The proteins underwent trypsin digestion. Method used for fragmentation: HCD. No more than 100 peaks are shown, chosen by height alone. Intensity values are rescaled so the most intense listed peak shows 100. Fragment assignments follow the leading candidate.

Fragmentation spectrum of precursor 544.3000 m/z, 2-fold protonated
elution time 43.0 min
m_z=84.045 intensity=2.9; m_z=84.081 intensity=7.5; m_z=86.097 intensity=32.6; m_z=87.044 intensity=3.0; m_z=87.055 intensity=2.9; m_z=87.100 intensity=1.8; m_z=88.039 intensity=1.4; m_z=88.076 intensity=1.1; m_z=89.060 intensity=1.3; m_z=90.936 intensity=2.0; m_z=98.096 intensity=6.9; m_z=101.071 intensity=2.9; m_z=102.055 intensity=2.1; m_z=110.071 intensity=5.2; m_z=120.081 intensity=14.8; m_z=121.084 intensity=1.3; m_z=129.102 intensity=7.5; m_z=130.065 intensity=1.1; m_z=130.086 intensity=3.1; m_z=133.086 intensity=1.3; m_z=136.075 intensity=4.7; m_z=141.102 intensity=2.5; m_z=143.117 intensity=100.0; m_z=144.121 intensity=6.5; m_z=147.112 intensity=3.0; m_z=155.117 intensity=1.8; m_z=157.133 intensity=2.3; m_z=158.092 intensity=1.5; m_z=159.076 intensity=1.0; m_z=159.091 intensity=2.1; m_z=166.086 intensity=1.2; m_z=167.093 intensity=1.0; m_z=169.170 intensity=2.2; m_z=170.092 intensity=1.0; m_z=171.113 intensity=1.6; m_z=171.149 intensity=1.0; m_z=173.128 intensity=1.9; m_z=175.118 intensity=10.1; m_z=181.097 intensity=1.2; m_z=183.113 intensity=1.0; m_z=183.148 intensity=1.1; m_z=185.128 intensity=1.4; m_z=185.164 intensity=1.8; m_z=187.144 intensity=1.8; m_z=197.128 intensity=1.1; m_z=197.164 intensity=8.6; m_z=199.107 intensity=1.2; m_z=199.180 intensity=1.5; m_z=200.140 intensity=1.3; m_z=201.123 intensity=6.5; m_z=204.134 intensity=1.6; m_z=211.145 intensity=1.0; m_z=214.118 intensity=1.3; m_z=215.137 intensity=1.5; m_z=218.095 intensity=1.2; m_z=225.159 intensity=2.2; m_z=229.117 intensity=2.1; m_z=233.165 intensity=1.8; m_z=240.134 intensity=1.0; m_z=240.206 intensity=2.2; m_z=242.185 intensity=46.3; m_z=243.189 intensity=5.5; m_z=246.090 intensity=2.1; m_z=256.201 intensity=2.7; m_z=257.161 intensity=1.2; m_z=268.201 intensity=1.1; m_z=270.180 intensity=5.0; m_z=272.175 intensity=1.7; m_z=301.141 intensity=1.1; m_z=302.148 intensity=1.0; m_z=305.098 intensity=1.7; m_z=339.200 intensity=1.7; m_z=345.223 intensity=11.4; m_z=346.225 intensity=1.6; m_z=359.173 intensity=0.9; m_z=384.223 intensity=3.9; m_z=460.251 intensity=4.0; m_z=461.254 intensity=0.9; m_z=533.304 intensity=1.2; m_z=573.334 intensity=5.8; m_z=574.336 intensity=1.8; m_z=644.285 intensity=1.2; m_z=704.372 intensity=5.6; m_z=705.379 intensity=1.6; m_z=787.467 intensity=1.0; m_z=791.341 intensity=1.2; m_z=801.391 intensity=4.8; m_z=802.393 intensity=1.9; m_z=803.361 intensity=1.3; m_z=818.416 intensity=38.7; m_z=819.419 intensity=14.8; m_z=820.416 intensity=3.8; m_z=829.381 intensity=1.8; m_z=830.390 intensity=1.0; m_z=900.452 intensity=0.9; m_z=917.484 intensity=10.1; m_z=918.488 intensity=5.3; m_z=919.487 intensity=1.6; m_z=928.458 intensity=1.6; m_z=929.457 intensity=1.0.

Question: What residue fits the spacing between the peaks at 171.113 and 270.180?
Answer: Delta = 99.067; match: valine (V) (residue mass 99.068).

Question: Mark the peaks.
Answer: 175.118 = y1 +R, 345.223 = y3 +AV, 460.251 = y4 +D, 573.334 = y5 +L, 704.372 = y6 +M, 818.416 = y7 +N, 917.484 = y8 +V, 171.113 = b1 +[Carbamidomethyl]-L, 270.180 = b2 +V, 384.223 = b3 +N, 158.092 = y1-NH3, 257.161 = y2-NH3, 801.391 = y7-NH3, 900.452 = y8-NH3, 143.117 = a1, 242.185 = a2, 201.123 = int(LD-CO), 214.118 = int(VN), 218.095 = int(NM-CO), 229.117 = int(LD), 246.090 = int(NM), 359.173 = int(NML), 86.097 = imm(L/I), 87.055 = imm(N), 88.039 = imm(D), 87.100 = imm(L/I) 13C, 144.121 = a1 13C, 243.189 = a2 13C, 346.225 = y3 13C, 461.254 = y4 13C, 574.336 = y5 13C, 705.379 = y6 13C, 802.393 = y7-NH3 13C, 819.419 = y7 13C, 820.416 = y7 13C2, 918.488 = y8 13C, 919.487 = y8 13C2

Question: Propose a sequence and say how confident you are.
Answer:
  [Carbamidomethyl]-LVNMLDAVR (probable)

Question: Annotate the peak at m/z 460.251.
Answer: The peak at m/z 460.251 is assigned to y4, which represents the last 4 residues (DAVR), charge 1+.

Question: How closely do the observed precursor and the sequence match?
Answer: Computed m/z 544.3001, giving -0.1 ppm error.

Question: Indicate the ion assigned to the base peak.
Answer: Identity of m/z 143.117: a1 - the first residue (L), charge 1+, minus CO.

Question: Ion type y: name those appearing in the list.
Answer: y1, y3, y4, y5, y6, y7 and y8.